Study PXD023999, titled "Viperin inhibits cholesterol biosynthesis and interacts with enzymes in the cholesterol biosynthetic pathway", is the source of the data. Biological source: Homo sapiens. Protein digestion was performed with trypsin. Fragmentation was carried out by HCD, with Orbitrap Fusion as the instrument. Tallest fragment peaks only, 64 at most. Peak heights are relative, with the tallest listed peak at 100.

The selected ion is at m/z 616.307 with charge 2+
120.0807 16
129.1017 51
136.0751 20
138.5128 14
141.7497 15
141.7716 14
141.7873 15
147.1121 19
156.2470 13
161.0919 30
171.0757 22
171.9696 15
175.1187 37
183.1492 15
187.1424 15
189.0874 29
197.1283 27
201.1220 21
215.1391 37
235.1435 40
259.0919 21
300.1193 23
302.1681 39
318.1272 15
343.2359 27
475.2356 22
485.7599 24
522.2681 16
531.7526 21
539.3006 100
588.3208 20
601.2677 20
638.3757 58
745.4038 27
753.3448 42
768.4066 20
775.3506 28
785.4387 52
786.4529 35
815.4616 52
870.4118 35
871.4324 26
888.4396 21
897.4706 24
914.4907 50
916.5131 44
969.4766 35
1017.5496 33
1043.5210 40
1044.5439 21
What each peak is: 175.1187 -> y1; 539.3006 -> y4; 638.3757 -> y5; 785.4387 -> y6; 914.4907 -> y7; 1043.5210 -> y8; 522.2681 -> y8++; 189.0874 -> b2; 318.1272 -> b3; 768.4066 -> y6-NH3; 897.4706 -> y7-NH3; 171.0757 -> b2-H2O; 300.1193 -> b3-H2O; 161.0919 -> a2; 120.0807 -> imm(F)
Ranking:
- TSEEFVHINR	almost certain, 99%
Elemental formula: C53H82N16O18 | Share of listed intensity explained: 37% | Backbone bonds with an ion: 6 of 9 | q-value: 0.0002 | From protein: Lipopolysaccharide-responsive and beige-like anchor protein (LRBA, P50851) | Observed mass: 1230.599 Da | Order taken from the database: T1-S2, H7-N9